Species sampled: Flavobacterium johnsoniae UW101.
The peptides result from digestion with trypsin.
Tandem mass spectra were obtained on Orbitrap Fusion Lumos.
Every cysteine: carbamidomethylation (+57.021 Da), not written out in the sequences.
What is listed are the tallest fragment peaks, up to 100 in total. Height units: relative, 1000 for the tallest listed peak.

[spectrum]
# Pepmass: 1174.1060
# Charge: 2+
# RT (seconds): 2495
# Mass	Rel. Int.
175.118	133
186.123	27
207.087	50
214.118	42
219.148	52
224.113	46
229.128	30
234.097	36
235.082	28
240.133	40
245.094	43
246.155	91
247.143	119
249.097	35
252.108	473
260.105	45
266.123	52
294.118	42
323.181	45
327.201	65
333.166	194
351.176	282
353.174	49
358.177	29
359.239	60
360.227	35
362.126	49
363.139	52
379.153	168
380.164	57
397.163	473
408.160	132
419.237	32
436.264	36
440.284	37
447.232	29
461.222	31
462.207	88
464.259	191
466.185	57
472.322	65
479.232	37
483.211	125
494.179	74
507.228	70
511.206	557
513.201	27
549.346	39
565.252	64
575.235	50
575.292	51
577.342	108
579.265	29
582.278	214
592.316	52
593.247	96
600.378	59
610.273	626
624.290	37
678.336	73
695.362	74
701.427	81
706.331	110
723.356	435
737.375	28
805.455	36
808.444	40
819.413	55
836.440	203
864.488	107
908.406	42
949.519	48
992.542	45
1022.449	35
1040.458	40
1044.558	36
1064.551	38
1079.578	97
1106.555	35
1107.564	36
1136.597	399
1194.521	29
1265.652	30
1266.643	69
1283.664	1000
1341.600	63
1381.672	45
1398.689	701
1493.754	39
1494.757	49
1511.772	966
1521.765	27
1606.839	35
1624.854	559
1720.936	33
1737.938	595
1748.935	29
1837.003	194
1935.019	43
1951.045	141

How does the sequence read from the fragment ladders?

The precursor ion at m/z 1174.1060 carries charge 2+, so its neutral mass is 2346.197 Da.

The y series goes from the C-terminus, and its starting value is water plus a proton (19.018):
y1 175.118: +156.100 = R
y2 246.155: +71.037 = A
y3 359.239: +113.084 = L/I
y4 472.322: +113.083 = L/I
y5 600.378: +128.056 = Q
y6 701.427: +101.049 = T
y7 864.488: +163.061 = Y
y8 992.542: +128.054 = Q
y9 1079.578: +87.036 = S
y10 1136.597: +57.019 = G
y11 1283.664: +147.067 = F
y12 1398.689: +115.025 = D
y13 1511.772: +113.083 = L/I
y14 1624.854: +113.082 = L/I
y15 1737.938: +113.084 = L/I
y16 1837.003: +99.065 = V
y17 1951.045: +114.042 = N
Delta (MH+ - last y): 396.16 = an unresolved gap

b ions: N-terminus first, starting mass one proton (1.007):
b2 260.105: +259.098 = perhaps C(+57.02) + V, or M + Q (order unknown)
b3 397.163: +137.058 = H
b4 511.206: +114.043 = N
b5 610.273: +99.067 = V
b6 723.356: +113.083 = L/I
b7 836.440: +113.084 = L/I
b8 949.519: +113.079 = L/I
b9 1064.551: +115.032 = D

Together the steps give [gap 259.098]HNVLLLDFGSQYTQLLAR, with each open stretch written as its mass. Mass does not tell L from I, so L stands for either.

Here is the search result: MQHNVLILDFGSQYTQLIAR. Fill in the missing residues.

259.098 = MQ (calculated 259.099)
Calculated mass 2346.215 Da; observed 2346.197 Da.

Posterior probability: 0.99
Annotated peaks:
y_1: 175.118
int(NV-CO): 186.123
int(NV): 214.118
int(HN-CO): 224.113
y_2-NH3: 229.128
y_2: 246.155
int(HN): 252.108
b_2: 260.105
int(QH): 266.123
int(NVL): 327.201
int(HNV): 351.176
y_3: 359.239
b_3-H2O: 379.153
int(QHN): 380.164
b_3: 397.163
int(NVLI): 440.284
int(HNVL): 464.259
y_4: 472.322
int(QHNV): 479.232
a_4: 483.211
b_4-NH3: 494.179
b_4: 511.206
a_5: 582.278
b_5-NH3: 593.247
y_5: 600.378
b_5: 610.273
b_12^2: 678.336
a_6: 695.362
y_6: 701.427
b_6-NH3: 706.331
b_6: 723.356
a_7: 808.444
b_7-NH3: 819.413
b_7: 836.440
y_7: 864.488
b_8: 949.519
y_8: 992.542
y_18^2: 1044.558
b_9: 1064.551
y_9: 1079.578
y_10: 1136.597
y_11-H2O: 1265.652
y_11-NH3: 1266.643
y_11: 1283.664
y_12-NH3: 1381.672
y_12: 1398.689
y_13-H2O: 1493.754
y_13-NH3: 1494.757
y_13: 1511.772
y_14-H2O: 1606.839
y_14: 1624.854
y_15: 1737.938
y_16: 1837.003
y_17: 1951.045